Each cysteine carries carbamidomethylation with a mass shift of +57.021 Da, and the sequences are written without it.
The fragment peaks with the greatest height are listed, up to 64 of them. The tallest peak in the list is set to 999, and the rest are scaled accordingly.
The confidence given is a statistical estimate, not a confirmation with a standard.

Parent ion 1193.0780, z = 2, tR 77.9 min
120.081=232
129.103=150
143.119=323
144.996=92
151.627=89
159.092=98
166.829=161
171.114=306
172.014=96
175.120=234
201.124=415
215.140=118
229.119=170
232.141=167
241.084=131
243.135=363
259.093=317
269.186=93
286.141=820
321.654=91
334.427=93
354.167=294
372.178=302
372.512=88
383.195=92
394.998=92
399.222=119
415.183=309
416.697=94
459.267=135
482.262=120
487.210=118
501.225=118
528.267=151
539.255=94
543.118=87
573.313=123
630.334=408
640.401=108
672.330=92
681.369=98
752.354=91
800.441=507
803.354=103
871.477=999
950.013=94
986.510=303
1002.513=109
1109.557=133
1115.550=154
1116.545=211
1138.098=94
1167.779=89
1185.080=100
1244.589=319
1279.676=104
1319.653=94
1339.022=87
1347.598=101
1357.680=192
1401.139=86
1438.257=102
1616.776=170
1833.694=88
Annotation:
ion	m/z
a2	143.119
b2	171.114
y1	175.120
internal LD-28	201.124
internal LE-28	215.140
internal LD	229.119
y2	232.141
internal EE-18	241.084
internal LE	243.135
internal EE	259.093
b3	286.141
internal LEE-18	354.167
internal LEE	372.178
b4	399.222
y5	459.267
internal EELE	501.225
b5	528.267
y6	573.313
y7	630.334
y9	800.441
y10	871.477
y11	986.510
y12	1115.550
y12 13C	1116.545
y13	1244.589
y14	1357.680
Top hit: GLDLEELEEIEEDAGLGNGGLGR
Estimated confidence: 70%
Could also be: GLDIEELEEIEEDAGLGNGGLGR 25%
Leucine and isoleucine cannot be told apart here.

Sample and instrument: Species: Homo sapiens. Frag. method: HCD.